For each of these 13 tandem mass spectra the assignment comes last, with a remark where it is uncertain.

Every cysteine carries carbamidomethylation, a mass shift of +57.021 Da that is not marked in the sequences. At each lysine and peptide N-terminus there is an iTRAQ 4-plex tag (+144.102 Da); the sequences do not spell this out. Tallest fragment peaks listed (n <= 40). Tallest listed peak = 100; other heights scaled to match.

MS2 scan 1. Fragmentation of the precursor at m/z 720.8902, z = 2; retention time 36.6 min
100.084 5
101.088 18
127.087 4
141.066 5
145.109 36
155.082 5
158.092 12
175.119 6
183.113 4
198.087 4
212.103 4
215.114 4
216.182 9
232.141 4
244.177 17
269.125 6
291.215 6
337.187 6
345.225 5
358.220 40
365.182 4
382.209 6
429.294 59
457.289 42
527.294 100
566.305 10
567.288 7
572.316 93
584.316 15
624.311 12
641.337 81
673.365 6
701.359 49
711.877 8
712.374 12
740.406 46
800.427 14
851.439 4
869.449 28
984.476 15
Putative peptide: none found

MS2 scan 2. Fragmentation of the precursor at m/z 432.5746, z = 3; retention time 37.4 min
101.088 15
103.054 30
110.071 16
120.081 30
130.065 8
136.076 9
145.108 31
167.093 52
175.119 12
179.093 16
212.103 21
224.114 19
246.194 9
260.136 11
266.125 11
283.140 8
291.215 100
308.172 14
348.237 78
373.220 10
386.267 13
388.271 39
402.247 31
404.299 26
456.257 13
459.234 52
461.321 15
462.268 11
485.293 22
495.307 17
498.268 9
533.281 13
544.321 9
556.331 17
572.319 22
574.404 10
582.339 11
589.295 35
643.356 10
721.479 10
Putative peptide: EANLAASFGK (0.90)
Chemical formula: C52[13C]6H94N14[15N]2O17
Calculated monoisotopic mass: 1294.7125 Da
Precursor error: -8.1 ppm
Share of listed intensity explained: 41%
Source protein: Dihydrolipoyl dehydrogenase, mitochondrial (DLD, P09622)
Peak annotations: 120.081 = immonium F; 145.108 = whole tag; 291.215 = y1; 348.237 = y2; 459.234 = b3; 495.307 = y3; 544.321 = a4; 572.319 = b4; 582.339 = y4; 643.356 = b5

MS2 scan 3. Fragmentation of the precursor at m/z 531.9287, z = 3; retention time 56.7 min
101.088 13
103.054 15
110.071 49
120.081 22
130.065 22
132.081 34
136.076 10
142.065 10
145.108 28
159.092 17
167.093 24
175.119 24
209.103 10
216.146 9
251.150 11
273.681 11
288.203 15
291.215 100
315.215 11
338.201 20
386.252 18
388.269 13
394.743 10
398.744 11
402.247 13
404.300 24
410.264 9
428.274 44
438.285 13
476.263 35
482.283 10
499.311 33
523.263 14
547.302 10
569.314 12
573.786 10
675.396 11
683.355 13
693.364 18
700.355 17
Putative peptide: no peptide assigned

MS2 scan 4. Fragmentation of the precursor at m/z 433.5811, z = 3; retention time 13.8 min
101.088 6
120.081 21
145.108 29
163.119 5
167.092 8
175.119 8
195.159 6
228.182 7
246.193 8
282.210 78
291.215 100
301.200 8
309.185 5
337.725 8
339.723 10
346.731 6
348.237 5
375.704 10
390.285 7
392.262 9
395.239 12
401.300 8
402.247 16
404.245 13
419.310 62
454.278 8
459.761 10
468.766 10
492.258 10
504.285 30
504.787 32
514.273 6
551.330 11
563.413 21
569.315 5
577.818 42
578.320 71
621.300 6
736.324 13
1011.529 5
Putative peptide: FAEEDKK (0.95)
Chemical formula: C50[13C]9H95N12[15N]3O17
Calculated monoisotopic mass: 1297.7243 Da
Precursor error: -2.2 ppm
Share of listed intensity explained: 54%
Source protein: Endoplasmic reticulum chaperone BiP (HSPA5, P11021)
Peak annotations: 120.081 = immonium F; 145.108 = whole tag; 282.210 = y2++; 291.215 = y1; 339.723 = y3++; 395.239 = y4-H2O++; 404.245 = y4++; 459.761 = y5-H2O++; 468.766 = y5++; 492.258 = b3; 504.285 = y6++; 504.787 = y6++ isotope; 563.413 = y2; 621.300 = b4; 736.324 = b5

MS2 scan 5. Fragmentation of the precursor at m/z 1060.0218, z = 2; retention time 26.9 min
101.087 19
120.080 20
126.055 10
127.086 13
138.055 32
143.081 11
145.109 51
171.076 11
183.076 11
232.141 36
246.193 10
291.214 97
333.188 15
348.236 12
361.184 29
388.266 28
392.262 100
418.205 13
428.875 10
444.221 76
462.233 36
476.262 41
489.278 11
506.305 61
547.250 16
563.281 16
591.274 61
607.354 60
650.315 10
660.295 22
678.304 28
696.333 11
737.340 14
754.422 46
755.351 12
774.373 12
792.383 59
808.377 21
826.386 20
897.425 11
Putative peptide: SEGTCLHRLEEELVM(+15.99)R (0.35)
Peak annotations: 145.109 = whole tag; 232.141 = b1; 333.188 = a2; 361.184 = b2; 418.205 = b3; 774.373 = y6-H2O; 792.383 = b6

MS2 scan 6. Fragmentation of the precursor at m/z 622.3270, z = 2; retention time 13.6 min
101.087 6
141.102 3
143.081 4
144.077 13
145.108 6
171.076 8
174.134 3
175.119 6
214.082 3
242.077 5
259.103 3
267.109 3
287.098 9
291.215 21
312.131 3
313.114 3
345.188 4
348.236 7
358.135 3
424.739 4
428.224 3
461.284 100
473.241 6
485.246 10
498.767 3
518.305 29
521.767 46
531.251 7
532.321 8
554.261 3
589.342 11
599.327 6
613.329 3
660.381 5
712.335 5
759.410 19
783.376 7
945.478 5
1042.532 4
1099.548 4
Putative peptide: none found

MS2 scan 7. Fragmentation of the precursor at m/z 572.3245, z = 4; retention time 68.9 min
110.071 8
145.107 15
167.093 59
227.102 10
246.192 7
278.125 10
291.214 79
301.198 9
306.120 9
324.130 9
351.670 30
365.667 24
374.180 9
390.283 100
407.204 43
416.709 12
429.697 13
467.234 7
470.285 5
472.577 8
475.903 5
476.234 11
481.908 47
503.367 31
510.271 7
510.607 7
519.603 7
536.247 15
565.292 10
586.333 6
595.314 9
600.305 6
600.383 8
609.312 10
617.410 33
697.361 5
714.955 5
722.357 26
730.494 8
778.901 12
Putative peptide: no confident match

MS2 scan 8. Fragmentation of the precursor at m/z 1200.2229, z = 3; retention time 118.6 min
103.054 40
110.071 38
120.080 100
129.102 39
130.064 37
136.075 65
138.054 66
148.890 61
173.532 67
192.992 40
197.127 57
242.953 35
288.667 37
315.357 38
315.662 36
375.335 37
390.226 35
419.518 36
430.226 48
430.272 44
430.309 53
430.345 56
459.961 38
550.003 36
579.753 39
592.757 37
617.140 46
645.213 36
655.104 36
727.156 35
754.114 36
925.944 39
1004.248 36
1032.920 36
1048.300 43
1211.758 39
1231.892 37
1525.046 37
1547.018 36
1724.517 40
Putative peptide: no reliable match

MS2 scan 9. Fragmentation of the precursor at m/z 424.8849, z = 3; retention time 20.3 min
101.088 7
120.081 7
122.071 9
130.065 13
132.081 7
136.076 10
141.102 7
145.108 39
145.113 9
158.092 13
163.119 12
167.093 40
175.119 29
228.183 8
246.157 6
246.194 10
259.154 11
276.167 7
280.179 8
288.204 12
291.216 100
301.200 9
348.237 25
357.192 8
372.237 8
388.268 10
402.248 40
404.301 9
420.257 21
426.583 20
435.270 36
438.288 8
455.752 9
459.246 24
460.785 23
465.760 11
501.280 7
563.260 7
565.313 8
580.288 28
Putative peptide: AWGPHCEK (0.55)
Peak annotations: 145.108 = whole tag; 291.216 = y1; 402.248 = y2-H2O; 420.257 = y2; 459.246 = b3; 563.260 = y3-NH3; 580.288 = y3

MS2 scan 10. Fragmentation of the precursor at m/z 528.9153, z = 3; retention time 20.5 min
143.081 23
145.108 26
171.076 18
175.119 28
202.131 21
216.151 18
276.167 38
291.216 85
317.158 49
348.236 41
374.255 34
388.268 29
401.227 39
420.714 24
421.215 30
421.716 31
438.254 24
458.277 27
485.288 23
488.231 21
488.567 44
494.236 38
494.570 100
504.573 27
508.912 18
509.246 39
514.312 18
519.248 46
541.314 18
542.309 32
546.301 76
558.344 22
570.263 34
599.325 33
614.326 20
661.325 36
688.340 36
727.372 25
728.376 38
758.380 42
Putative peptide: no peptide assigned

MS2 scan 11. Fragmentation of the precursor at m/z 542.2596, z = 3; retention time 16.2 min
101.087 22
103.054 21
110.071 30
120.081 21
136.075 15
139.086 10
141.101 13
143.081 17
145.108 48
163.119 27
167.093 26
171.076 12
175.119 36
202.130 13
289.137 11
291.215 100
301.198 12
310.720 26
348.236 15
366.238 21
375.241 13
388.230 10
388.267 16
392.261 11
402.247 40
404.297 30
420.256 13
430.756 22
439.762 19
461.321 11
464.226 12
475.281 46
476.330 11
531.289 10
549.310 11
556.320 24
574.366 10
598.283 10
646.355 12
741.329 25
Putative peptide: none found

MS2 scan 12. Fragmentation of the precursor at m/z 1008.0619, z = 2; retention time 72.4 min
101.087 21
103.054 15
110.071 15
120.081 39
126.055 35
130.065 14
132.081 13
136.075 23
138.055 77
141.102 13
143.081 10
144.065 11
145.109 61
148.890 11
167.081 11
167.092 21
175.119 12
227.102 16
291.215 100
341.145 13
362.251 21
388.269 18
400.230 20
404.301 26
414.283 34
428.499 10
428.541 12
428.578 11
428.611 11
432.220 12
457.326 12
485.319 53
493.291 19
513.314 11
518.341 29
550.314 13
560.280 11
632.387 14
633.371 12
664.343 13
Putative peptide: unassigned

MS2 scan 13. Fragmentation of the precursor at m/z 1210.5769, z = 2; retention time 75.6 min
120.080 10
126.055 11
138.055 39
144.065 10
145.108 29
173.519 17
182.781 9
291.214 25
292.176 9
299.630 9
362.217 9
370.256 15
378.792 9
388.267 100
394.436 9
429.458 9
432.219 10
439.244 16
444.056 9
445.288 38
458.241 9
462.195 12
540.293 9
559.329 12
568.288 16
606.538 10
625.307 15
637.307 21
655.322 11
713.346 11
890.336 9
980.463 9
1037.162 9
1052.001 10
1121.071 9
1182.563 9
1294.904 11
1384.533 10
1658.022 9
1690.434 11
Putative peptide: none found

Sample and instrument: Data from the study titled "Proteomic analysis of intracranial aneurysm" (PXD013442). Sample: Homo sapiens. Pooled tissue disrupted in liquid nitrogen, lysed in 0.5% SDS/100 mM TEAB, BCA assay; serum pooled and depleted with MARS-14 column; iTRAQ labelling; LC-MS/MS on LTQ Orbitrap. Conditions of this sample: material: brain vessel tissue; groups in itraq mix: control and three intracranial aneurysm subgroups (pooled). The protein sample was treated with trypsin for digestion. The instrument was LTQ Orbitrap, and the fragmentation method was HCD.